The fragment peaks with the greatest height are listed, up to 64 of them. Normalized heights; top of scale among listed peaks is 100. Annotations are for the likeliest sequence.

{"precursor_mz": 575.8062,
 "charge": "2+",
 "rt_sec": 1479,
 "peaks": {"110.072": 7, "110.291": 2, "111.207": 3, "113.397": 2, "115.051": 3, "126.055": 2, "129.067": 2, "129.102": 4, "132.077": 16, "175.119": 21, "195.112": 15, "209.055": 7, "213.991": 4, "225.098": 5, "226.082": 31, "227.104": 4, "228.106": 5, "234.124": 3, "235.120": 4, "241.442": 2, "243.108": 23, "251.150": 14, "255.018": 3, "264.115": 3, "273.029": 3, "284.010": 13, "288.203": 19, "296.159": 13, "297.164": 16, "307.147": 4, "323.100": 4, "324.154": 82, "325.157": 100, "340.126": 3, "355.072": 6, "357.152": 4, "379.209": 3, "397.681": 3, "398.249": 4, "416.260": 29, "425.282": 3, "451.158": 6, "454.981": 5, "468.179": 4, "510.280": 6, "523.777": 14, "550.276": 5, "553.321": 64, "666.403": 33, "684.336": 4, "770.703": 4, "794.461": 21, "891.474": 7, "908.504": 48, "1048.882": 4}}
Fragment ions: 553.321 y4 | 908.504 y7 | 666.403 y5 | 226.082 b2-NH3 | 416.260 y3 | 243.108 b2 | 175.119 y1 | 794.461 y6 | 288.203 y2 | 251.150 LH internal | 891.474 y7-NH3 | 110.072 imm H | 225.098 b2-H2O | 357.152 b3 | 398.249 y3-H2O | 468.179 b4-NH3 | 340.126 b3-NH3 | 379.209 QLH internal
Best hit: NQNQLHQLR (high, 99%)
Modified residues: none
Chemical formula: C47H79N19O15
Monoisotopic mass: 1149.6003 Da
Intensity explained: 47%
Backbone bonds with an ion: 7 of 8
Taxon: Homo sapiens
Observed mass: 1149.598 Da
Residues whose order the peaks leave open: N1-Q2

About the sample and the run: Derived from Homo sapiens. How were the ions fragmented? By HCD.